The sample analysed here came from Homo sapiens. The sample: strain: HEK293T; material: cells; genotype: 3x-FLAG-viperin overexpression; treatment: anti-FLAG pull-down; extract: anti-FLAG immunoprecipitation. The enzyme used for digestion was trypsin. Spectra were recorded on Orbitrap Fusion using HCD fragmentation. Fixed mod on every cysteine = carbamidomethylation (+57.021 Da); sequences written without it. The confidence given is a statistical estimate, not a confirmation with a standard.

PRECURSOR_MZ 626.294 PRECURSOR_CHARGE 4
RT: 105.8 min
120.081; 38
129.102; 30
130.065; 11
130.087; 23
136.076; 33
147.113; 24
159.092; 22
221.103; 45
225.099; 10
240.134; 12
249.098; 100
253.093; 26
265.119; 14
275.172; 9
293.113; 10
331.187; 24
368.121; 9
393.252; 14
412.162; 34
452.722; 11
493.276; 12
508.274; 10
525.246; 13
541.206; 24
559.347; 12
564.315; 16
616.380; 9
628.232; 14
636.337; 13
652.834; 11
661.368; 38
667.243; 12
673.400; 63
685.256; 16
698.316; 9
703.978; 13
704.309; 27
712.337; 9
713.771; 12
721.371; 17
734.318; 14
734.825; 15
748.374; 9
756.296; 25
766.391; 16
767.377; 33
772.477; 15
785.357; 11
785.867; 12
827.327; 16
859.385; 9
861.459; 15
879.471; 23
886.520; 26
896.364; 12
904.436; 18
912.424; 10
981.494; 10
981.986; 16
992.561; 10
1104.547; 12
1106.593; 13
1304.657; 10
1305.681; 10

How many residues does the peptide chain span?
The peptide is 22 residues long.

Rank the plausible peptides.
[Gln->pyro-Glu]-QHYESGAASFHSLSLHMQDFVK - 0.99

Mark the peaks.
120.081 [imm F], 129.102 [y1-H2O], 130.087 [y1-NH3], 136.076 [imm Y], 147.113 [y1], 221.103 [a2], 225.099 [HS internal], 249.098 [b2], 265.119 [YE-CO internal], 293.113 [YE internal], 393.252 [y3], 412.162 [b3], 452.722 [y7 2+], 508.274 [y4], 541.206 [b4], 628.232 [b5], 636.337 [y5], 652.834 [y11 2+], 667.243 [b6-H2O], 685.256 [b6], 703.978 [b19 3+], 704.309 [b19 3+ iso1], 721.371 [y12 2+], 734.318 [b14-H2O 2+], 734.825 [b14-H2O 2+ iso1], 756.296 [b7], 767.377 [y6], 827.327 [b8], 859.385 [b16-H2O 2+], 896.364 [b9-H2O], 904.436 [y7], 981.494 [y18 2+], 1104.547 [y9], 1304.657 [y11]

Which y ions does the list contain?
y1, y3, y4, y5, y6, y7, y9, y11, y12 and y18.

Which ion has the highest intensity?
At m/z 249.098 the ion is b2, which denotes the first 2 residues (QH), charge 1+.

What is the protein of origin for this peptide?
Prenylcysteine oxidase 1-like (PCYOX1L, Q8NBM8), residues 75 to 96.